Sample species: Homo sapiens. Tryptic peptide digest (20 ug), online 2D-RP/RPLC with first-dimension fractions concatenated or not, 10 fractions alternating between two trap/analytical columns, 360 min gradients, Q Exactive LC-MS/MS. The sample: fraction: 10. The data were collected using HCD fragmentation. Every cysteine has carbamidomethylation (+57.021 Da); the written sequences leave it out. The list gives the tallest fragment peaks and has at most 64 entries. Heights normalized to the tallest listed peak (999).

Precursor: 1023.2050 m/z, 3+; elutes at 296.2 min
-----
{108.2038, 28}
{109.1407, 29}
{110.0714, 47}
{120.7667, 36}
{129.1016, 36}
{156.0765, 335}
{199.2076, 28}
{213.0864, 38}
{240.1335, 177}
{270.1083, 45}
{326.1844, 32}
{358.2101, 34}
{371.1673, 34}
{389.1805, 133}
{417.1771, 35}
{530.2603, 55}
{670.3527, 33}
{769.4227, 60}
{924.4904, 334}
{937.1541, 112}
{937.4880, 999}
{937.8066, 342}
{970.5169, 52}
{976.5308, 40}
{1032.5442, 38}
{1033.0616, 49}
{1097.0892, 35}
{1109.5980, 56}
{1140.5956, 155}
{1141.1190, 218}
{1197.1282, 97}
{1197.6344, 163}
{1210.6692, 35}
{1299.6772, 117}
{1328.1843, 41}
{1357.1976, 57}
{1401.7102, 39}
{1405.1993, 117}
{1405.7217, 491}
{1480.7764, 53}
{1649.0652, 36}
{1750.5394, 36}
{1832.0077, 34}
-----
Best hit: ASVPDGFLSELTQ(+0.98)QLAQATGKPPQYIAVH 40% or ASVPDGFLSELTQQ(+0.98)LAQATGKPPQYIAVH 35% or ASVPDGFLSELTQQLAQATGKPPQYIAVH as its M+1 isotope 10% or something else 15%
Protein match: Macrophage migration inhibitory factor (MIF, P14174)
Precursor neutral mass: 3066.593 Da
Annotated peaks (first sequence):
110.0714  imm. H
156.0765  y1+
213.0864  internal PD
240.1335  b3-H2O+
270.1083  internal PDG
326.1844  y3+
358.2101  internal ATGK
389.1805  internal PQY
417.1771  internal PDGF
530.2603  internal PDGFL
670.3527  internal PPQYIA
924.4904  y8+
937.4880  y26+++
976.5308  y18++
1033.0616  y19++
1109.5980  y10+
1197.6344  y22++
1210.6692  y11+
1299.6772  y24++
1357.1976  y25++
1405.7217  y26++
1480.7764  y14+